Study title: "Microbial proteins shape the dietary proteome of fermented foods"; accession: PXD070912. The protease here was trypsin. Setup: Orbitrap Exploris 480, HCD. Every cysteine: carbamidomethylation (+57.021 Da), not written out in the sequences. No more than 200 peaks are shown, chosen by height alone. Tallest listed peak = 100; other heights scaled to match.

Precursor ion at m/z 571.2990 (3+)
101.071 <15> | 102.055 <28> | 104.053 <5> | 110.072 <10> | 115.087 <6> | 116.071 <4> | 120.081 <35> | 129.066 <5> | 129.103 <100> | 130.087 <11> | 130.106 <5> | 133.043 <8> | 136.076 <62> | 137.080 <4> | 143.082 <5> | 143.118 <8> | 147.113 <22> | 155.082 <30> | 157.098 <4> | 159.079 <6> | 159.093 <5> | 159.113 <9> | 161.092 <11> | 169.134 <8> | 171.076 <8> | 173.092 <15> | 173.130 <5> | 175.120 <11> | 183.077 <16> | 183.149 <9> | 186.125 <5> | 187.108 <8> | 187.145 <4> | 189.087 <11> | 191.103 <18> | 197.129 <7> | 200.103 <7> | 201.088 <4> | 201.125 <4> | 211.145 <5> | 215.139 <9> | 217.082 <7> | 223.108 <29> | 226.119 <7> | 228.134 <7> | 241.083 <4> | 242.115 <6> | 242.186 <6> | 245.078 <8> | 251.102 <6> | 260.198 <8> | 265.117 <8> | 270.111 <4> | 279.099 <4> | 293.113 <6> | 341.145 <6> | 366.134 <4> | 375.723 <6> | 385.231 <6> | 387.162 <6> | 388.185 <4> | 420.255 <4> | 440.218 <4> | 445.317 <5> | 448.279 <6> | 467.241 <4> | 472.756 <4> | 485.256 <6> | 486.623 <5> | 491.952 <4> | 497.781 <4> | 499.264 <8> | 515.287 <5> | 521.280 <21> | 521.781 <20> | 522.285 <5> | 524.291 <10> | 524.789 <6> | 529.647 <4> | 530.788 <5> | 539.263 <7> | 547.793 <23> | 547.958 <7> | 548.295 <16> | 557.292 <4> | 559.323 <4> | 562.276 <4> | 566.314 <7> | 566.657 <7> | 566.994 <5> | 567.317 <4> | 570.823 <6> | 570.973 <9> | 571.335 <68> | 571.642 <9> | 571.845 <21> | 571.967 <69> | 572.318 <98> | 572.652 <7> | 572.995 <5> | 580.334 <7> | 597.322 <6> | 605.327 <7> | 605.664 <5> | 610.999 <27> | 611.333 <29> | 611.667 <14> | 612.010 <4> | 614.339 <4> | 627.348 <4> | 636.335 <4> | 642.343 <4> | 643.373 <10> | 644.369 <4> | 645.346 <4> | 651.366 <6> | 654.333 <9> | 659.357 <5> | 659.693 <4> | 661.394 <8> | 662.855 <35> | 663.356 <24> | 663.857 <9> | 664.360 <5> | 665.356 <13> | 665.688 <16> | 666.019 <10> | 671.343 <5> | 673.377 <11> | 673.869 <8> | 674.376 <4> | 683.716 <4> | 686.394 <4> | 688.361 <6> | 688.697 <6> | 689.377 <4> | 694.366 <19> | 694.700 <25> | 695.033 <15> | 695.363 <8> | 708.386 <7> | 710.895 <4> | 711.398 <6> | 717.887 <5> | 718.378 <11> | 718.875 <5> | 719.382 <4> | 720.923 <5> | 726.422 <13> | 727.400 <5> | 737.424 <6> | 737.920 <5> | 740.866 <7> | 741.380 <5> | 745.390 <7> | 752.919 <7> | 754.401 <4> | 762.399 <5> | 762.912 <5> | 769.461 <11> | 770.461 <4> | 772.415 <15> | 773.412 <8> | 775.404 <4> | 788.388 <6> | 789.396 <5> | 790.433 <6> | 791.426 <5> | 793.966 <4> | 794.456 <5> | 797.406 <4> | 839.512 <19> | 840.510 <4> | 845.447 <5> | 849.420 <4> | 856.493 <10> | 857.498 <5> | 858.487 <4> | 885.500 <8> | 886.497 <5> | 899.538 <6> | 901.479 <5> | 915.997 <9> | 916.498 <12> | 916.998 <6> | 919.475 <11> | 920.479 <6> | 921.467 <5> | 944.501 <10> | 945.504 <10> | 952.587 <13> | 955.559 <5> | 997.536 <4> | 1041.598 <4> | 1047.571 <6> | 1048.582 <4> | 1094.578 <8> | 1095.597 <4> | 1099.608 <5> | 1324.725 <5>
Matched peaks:
129.103	y1-H2O
662.855	y11++
102.055	imm E
663.356	y11++ isotope
147.113	y1
772.415	y6
101.071	imm Q
718.378	y12-NH3++
130.087	y1-NH3
189.087	b2
161.092	a2
643.373	y5
663.857	y11++ 2nd isotope
654.333	y11-NH3++
885.500	y7
171.076	b2-H2O
773.412	y6 isotope
605.327	y10-H2O++
242.115	b3-H2O
762.399	y13++
130.106	y1-H2O isotope
159.093	imm W
717.887	y12-H2O++
886.497	y7 isotope
1324.725	y11
718.875	y12-NH3++ isotope
1099.608	y9
664.360	y11++ 3rd isotope
719.382	y12-NH3++ 2nd isotope
388.185	b4
754.401	y6-H2O
614.339	y10++
797.406	y14-NH3++
Proposed peptides:
* TSAQPQDVIEGWRPK (fairly confident)
Mods: none | Formula: C75H118N22O24 | Intensity explained: 21% | Bond coverage: 8 of 14 | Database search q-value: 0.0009 | Order not shown by the fragments: T1-S2, A3-Q4, D7-V8, G11-P14
Likely interfering peptide: EASYDEIKNAIKEESEGKLK (4+, m/z 571.05): b2 201.088, y2 260.198, y4 445.317, y6 661.394, y7 790.433, y8 919.475, y9 1047.571